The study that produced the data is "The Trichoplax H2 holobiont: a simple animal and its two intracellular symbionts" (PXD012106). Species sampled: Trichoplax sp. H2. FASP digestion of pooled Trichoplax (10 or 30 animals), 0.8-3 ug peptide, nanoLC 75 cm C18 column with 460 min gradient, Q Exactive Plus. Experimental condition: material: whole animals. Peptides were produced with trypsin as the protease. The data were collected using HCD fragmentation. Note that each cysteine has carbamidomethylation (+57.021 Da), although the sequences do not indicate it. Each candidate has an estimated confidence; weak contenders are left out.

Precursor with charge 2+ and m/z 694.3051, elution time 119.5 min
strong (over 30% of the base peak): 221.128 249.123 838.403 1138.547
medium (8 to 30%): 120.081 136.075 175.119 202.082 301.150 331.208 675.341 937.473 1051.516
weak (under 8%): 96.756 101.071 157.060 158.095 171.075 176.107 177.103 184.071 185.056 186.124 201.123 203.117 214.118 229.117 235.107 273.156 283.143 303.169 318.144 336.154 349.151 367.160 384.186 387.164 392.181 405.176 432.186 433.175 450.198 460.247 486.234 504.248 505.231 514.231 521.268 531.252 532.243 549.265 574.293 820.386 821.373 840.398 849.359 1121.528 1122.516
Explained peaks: [(505.231, "y4"), (849.359, "y7 +SEQ"), (229.117, "b2 +LD"), (392.181, "b3 +Y"), (201.123, "a2"), (101.071, "imm(Q)"), (120.081, "imm(F)"), (136.075, "imm(Y)")]
Candidates, best first:
  LDYFSEQNKDE	0.90
PTMs: none; Molecular formula: C60H86N14O24; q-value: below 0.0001; Source protein: thioredoxin-dependent peroxiredoxin (TRIADDRAFT_37785, B3RX50); Stretches of unproven order: L1-D2, S5-Q7, N8-E11
Probable second peptide in the scan: TFSNVYTNEGVR (2+, m/z 693.84): y1 175.119, b2 249.123, y3 331.208, b3 336.154, b4 450.198, b5 549.265, y5 574.293, y6 675.341, y7 838.403, y8 937.473, y9 1051.516, y10 1138.547